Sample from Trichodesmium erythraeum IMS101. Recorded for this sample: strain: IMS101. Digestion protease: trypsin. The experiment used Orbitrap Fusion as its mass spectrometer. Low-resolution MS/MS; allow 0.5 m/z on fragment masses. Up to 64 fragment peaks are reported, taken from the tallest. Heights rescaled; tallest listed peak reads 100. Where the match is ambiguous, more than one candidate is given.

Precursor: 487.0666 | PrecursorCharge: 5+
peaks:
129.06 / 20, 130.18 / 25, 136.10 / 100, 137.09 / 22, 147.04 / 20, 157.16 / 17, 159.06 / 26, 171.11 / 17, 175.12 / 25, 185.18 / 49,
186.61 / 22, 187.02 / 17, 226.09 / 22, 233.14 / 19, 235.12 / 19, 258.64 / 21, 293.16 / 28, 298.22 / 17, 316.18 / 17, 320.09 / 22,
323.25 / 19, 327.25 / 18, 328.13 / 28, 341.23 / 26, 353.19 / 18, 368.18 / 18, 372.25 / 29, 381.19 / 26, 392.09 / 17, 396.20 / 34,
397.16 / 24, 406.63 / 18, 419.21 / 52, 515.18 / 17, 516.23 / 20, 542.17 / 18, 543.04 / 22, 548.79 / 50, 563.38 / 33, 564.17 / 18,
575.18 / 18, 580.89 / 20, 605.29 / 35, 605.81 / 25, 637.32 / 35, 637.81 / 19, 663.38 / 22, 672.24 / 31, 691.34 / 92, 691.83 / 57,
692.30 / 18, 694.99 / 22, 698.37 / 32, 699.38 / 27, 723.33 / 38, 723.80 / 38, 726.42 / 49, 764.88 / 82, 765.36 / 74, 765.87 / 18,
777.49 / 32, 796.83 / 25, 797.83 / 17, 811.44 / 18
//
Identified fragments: 136.10 [Imm-Y], 419.21 [b3], 726.42 [b6], 723.33 [y12²⁺], 637.32 [y10²⁺], 372.25 [y3-NH3], 175.12 [y1], 796.83 [y13²⁺], 694.99 [y11²⁺], 258.64 [b4²⁺], 516.23 [b4], 235.12 [a2]
Proposed peptide: YVRPPIIFGDIYRPHAM[+15.9949]TIR
Posterior probability: 99%
Alternatives: none
Modifications: oxidation on M17
Formula: C113H175N31O27S
Share of listed intensity explained: 23%
Protein's organism: Trichodesmium erythraeum
Precursor neutral mass: 2430.297 Da